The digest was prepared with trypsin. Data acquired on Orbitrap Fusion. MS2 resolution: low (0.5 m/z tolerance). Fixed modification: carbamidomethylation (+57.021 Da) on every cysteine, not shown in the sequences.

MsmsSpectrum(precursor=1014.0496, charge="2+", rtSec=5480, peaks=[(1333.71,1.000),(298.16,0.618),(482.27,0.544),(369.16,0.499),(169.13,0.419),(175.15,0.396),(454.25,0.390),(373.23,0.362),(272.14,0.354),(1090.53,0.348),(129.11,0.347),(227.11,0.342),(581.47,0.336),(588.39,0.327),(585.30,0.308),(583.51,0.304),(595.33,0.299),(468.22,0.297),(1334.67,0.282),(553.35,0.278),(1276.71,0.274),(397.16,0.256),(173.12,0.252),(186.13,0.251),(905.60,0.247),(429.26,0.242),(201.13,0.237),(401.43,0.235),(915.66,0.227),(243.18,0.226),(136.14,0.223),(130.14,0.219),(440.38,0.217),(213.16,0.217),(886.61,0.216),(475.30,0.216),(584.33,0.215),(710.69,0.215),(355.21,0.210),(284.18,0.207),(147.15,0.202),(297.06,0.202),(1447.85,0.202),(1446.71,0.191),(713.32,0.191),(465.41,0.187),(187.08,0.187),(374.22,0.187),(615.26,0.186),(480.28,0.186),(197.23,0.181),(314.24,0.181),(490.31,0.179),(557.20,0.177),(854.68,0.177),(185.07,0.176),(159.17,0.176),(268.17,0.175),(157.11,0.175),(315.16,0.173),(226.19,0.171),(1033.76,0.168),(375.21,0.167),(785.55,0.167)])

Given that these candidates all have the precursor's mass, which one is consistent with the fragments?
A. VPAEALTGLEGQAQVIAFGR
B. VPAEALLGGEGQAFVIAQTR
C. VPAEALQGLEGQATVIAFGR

B, that is, VPAEALLGGEGQAFVIAQTR.

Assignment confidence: very strong, 99%
Interpreted peaks:
  1333.71 y13+
  369.16 a4+
  169.13 a2+
  175.15 y1+
  1090.53 y10+
  581.47 b6+
  588.39 y5+
  468.22 b5+
  1334.67 y13+ isotope
  553.35 a6+
  1276.71 y12+
  397.16 b4+
  905.60 y8+
  440.38 a5+
  475.30 y4+
  1447.85 y14+ isotope
  1446.71 y14+
  197.23 b2+
  268.17 b3+
  157.11 y1-H2O+
  1033.76 y9+